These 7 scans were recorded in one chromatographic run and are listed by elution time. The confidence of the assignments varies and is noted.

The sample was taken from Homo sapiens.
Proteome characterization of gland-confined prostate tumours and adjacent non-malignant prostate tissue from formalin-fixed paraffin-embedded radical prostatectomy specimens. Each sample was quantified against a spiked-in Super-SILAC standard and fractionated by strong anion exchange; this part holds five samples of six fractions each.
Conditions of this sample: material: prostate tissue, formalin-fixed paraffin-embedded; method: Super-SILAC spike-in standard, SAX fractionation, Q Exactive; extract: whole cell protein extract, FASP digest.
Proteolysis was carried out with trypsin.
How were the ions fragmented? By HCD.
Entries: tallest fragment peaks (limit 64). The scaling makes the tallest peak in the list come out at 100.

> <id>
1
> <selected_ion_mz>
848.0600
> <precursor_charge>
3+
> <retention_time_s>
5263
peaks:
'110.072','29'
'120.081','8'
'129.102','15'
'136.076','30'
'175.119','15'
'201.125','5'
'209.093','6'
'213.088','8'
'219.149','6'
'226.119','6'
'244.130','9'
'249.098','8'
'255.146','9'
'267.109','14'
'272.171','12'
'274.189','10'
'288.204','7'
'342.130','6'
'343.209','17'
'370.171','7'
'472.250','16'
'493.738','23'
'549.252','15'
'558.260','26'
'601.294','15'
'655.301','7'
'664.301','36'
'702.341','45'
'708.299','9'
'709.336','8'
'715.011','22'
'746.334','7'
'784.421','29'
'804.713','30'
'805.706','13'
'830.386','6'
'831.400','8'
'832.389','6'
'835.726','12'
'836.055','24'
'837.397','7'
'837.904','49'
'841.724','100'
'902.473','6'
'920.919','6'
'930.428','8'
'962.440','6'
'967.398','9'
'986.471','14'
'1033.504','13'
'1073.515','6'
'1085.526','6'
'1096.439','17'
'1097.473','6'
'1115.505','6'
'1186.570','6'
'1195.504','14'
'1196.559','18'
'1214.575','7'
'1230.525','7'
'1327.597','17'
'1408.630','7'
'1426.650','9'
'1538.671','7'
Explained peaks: 841.72 is p-H2O+++, 702.34 is y(6), 664.30 is y(11)++, 804.71 is y(21)+++, 136.08 is imm. Y, 110.07 is imm. H, 558.26 is y(9)++, 493.74 is y(8)++, 1196.56 is b(11)-H2O, 343.21 is y(3), 1327.60 is y(11), 472.25 is y(4), 175.12 is y(1), 601.29 is y(5), 549.25 is y(9)-H2O++, 267.11 is internal EH, 986.47 is y(8), 1033.50 is b(10)-H2O, 272.17 is y(2), 1426.65 is b(13), 255.15 is y(2)-NH3, 213.09 is internal PD, 120.08 is imm. F, 831.40 is y(7)-H2O, 249.10 is internal EH-H2O, 1408.63 is b(13)-H2O, 1214.58 is b(11), 1230.53 is y(10), 655.30 is y(11)-H2O++, 1538.67 is b(14)-NH3, 1115.51 is y(9), 962.44 is b(17)-NH3++, 832.39 is y(7)-NH3, 920.92 is y(16)-H2O++, 342.13 is internal PDE, 209.09 is b(2)-H2O
ID: EPGDQRPLGTYPDEHFTEEAPR with an M+1 precursor
Estimated probability: 0.90
Theoretical neutral mass: 2540.1568 Da | Explained intensity: 65% | From protein: Polyunsaturated fatty acid lipoxygenase ALOX15B (ALOX15B, O15296) | Position in protein: 613-634

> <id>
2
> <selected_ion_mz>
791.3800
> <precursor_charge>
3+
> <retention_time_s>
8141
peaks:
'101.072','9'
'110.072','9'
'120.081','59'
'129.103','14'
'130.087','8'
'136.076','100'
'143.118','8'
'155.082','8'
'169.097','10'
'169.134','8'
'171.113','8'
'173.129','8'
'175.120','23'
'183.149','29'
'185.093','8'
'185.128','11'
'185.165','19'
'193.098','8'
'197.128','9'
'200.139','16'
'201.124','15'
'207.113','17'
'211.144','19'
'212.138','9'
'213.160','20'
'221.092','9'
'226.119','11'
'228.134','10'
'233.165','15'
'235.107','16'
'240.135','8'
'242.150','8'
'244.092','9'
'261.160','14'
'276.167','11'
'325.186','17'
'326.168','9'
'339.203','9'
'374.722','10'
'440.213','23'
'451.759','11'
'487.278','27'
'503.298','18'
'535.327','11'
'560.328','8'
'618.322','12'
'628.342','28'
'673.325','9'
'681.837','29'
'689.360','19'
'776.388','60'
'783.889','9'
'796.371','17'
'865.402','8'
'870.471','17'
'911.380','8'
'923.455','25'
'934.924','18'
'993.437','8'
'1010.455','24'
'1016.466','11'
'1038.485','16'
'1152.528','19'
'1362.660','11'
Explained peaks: 136.08 is imm. Y, 776.39 is y(7), 120.08 is imm. F, 183.15 is internal PL-CO, 681.84 is y(12)++, 923.46 is y(8), 1010.46 is b(9), 440.21 is internal PLNN[+0.9840], 175.12 is y(1), 689.36 is y(6), 211.14 is internal PL, 1152.53 is y(10), 503.30 is y(4), 207.11 is a(2), 325.19 is internal PLN, 1038.49 is y(9), 200.14 is internal LN-CO, 235.11 is b(2), 201.12 is internal VT, 618.32 is y(5), 1362.66 is y(12), 276.17 is y(2), 228.13 is internal LN, 673.33 is y(12)-NH3++, 197.13 is internal VP, 244.09 is internal DQ, 101.07 is imm. Q, 911.38 is b(8), 173.13 is internal VT-CO, 169.13 is internal VP-CO, 993.44 is b(9)-NH3
ID: YAFGQETNVPLNN[+0.9840]FSADQVTR
Estimated probability: 0.95
Theoretical neutral mass: 2371.1081 Da | Explained intensity: 62% | From protein: NADH dehydrogenase [ubiquinone] 1 alpha subcomplex subunit 2 (NDUFA2, O43678) | Position in protein: 69-89

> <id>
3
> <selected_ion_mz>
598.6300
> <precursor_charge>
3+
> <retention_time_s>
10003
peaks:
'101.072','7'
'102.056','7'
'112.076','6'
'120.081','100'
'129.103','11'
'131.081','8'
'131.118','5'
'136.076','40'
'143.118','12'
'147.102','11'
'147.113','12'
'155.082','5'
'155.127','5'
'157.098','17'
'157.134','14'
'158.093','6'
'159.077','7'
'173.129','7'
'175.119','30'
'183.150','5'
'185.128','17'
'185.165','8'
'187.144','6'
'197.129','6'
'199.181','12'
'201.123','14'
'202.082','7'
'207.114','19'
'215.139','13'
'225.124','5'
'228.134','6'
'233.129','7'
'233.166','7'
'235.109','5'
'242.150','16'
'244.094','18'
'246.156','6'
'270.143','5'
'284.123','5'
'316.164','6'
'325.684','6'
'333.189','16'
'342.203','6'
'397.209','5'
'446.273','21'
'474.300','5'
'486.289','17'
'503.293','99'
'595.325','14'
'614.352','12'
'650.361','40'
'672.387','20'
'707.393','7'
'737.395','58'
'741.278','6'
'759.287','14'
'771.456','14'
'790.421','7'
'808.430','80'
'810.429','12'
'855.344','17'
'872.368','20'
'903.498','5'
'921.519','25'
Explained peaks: 120.08 is imm. F, 503.29 is y(5), 808.43 is y(8), 737.40 is y(7), 650.36 is y(6), 175.12 is y(1), 921.52 is y(9), 446.27 is y(4), 872.37 is b(9), 207.11 is internal SF-CO, 244.09 is b(3), 185.13 is internal LA, 855.34 is b(9)-NH3, 333.19 is y(3), 201.12 is internal LS, 759.29 is b(8), 157.13 is internal LA-CO, 131.08 is internal AS-CO, 173.13 is internal LS-CO, 790.42 is y(8)-H2O, 101.07 is imm. Q, 202.08 is internal SN, 159.08 is internal AS, 158.09 is y(1)-NH3, 741.28 is b(8)-H2O, 246.16 is y(2), 228.13 is internal NI, 316.16 is y(3)-NH3, 325.68 is y(6)++, 235.11 is internal SF, 903.50 is y(9)-H2O
ID: GDADQASNILASFGLSAR with an M+1 precursor
Estimated probability: 0.90
Theoretical neutral mass: 1791.8751 Da | Explained intensity: 67% | From protein: Matrin-3 (MATR3, P43243) | Position in protein: 103-120

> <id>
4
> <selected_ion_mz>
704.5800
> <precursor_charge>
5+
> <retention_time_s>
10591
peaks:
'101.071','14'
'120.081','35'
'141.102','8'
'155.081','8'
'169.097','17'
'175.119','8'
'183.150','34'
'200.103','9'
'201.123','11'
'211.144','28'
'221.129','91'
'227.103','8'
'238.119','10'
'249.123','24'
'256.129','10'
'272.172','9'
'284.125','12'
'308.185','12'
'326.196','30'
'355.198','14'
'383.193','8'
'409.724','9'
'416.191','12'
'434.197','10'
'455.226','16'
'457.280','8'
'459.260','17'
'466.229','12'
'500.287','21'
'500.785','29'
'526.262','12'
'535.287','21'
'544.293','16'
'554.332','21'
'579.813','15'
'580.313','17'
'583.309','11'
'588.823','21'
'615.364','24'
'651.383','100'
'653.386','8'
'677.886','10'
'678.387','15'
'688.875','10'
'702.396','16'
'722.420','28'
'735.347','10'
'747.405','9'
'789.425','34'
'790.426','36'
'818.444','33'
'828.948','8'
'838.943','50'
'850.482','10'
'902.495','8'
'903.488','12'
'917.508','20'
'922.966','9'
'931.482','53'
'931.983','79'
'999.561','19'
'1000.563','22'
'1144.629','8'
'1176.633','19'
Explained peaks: 651.38 is y(7), 183.15 is a(2), 818.44 is b(9), 326.20 is y(7)++, 722.42 is y(8), 211.14 is b(2), 1000.56 is b(11)-H2O, 554.33 is y(6), 588.82 is y(13)++, 917.51 is b(10), 1176.63 is b(13), 580.31 is y(13)-NH3++, 455.23 is internal PASAQ, 579.81 is y(13)-H2O++, 101.07 is imm. Q, 466.23 is internal PPGVD, 526.26 is internal PASAQA, 284.13 is internal DPA, 201.12 is y(2)-NH3, 583.31 is internal PEGVLS, 256.13 is internal PAS, 238.12 is internal PAS-H2O, 850.48 is y(9), 747.41 is b(8), 457.28 is y(5), 383.19 is internal VDPA
ID: LPPGVDPAAVTSALSPEGVLSIQ[+0.9840]AAPASAQAPPPAAAK
Estimated probability: 0.60
Other possibilities: LPPGVDPAAVTSALSPEGVLSIQAAPASAQAPPPAAAK with an M+1 precursor (prob. 0.25)
The extra dalton could be deamidation or an isotope peak.
From protein: Heat shock protein beta-6 (HSPB6, O14558) | Position in protein: 123-160

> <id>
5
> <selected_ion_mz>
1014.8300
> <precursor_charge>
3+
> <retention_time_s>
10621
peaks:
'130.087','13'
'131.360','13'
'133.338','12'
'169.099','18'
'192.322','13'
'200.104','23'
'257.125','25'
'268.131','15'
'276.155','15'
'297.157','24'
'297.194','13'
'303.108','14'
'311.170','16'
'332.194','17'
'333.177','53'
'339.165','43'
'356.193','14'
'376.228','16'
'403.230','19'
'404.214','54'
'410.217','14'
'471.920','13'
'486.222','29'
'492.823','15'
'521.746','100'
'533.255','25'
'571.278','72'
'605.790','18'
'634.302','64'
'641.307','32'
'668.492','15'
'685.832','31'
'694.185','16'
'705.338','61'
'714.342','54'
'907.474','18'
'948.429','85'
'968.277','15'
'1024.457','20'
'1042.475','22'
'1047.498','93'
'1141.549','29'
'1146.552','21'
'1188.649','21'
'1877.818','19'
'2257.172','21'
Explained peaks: 1047.50 is y(10), 948.43 is y(9), 634.30 is y(6), 705.34 is y(7), 404.21 is y(4), 714.34 is b(7), 333.18 is y(3), 339.17 is b(3)-NH3, 1141.55 is b(11), 533.26 is y(5), 257.13 is b(2), 200.10 is internal AQ, 1042.48 is b(10), 1146.55 is y(11), 276.16 is y(2), 356.19 is b(3), 130.09 is y(1)-NH3
ID: QQVEGTAQEAVSAAGAAAQQVVDQATEAGQ[+0.9840]K
Estimated probability: 0.90
Theoretical neutral mass: 3041.4538 Da | Explained intensity: 51% | From protein: Adipogenesis regulatory factor (ADIRF, Q15847) | Position in protein: 11-41

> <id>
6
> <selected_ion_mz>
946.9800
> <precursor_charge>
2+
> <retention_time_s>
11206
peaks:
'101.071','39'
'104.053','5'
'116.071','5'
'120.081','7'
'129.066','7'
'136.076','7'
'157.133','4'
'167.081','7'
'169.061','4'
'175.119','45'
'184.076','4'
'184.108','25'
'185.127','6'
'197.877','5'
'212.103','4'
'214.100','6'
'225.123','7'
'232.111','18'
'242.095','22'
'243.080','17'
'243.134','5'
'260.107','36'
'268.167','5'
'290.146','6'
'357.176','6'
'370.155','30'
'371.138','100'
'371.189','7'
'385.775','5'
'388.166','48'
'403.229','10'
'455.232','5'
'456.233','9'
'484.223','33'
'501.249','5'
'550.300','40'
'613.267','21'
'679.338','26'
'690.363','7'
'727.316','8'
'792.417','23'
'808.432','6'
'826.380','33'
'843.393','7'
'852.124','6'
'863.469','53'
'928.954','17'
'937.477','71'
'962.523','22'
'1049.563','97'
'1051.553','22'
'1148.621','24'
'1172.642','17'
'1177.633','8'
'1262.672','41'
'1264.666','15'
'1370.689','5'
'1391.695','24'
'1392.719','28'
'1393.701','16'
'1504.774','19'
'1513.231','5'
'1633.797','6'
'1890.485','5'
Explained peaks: 371.14 is b(3)-NH3, 1049.56 is y(9), 937.48 is p-H2O++, 863.47 is y(7), 388.17 is b(3), 175.12 is y(1), 1262.67 is y(11), 550.30 is y(4), 101.07 is a(1), 260.11 is b(2), 484.22 is b(4)-NH3, 826.38 is b(7)-NH3, 370.16 is b(3)-H2O, 679.34 is y(5), 1391.70 is y(12), 1148.62 is y(10), 792.42 is y(6), 242.10 is b(2)-H2O, 962.52 is y(8), 613.27 is b(5)-NH3, 1504.77 is y(13), 232.11 is a(2), 243.08 is b(2)-NH3, 403.23 is y(3), 727.32 is b(6)-NH3, 225.12 is internal LE-H2O, 843.39 is b(7), 120.08 is imm. F, 290.15 is y(2), 185.13 is internal AL, 808.43 is y(14)-NH3++, 357.18 is internal LEN, 104.05 is imm. M, 243.13 is internal LE, 501.25 is b(4), 157.13 is internal AL-CO
ID: QMQLENVSVALEFLDR with an M+1 precursor
Estimated probability: 0.90
Theoretical neutral mass: 1890.9509 Da | Explained intensity: 79%

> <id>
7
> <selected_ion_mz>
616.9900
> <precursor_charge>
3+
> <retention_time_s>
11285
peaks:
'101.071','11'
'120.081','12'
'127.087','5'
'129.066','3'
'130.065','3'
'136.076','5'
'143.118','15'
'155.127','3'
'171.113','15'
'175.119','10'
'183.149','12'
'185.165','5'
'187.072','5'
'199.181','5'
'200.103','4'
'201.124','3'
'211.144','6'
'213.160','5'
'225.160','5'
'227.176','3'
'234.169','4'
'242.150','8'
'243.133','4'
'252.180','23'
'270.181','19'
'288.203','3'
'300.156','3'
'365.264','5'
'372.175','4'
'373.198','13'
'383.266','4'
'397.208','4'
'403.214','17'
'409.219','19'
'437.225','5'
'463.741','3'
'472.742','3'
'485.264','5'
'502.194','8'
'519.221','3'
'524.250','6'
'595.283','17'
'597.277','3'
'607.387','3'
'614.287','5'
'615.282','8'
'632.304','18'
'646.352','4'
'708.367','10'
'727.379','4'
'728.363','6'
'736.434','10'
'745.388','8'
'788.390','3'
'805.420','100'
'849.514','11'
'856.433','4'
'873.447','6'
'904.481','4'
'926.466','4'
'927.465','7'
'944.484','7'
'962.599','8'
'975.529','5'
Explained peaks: 805.42 is y(7), 409.22 is y(3), 632.30 is b(6), 403.21 is y(7)++, 595.28 is y(5), 171.11 is internal AV, 143.12 is internal AV-CO, 120.08 is imm. F, 183.15 is internal PL-CO, 101.07 is a(1), 175.12 is y(1), 708.37 is y(6), 745.39 is b(7), 615.28 is b(6)-NH3, 242.15 is internal LQ, 502.19 is b(5)-NH3, 927.47 is b(9)-NH3, 944.48 is b(9), 211.14 is internal PL, 873.45 is b(8), 524.25 is y(4), 728.36 is b(7)-NH3, 975.53 is y(9), 614.29 is b(6)-H2O, 187.07 is internal GE, 199.18 is internal LL-CO, 200.10 is internal QA, 926.47 is b(9)-H2O, 397.21 is internal PLAD, 727.38 is b(7)-H2O, 904.48 is y(8), 243.13 is internal EL, 227.18 is internal LL, 300.16 is internal GEL, 519.22 is b(5), 788.39 is y(7)-NH3
ID: QGFGELLQAVPLADSFR with an M+1 precursor
Estimated probability: 0.90
Theoretical neutral mass: 1846.9577 Da | Explained intensity: 69% | From protein: DNA repair nuclease/redox regulator APEX1 (APEX1, P27695) | Position in protein: 238-254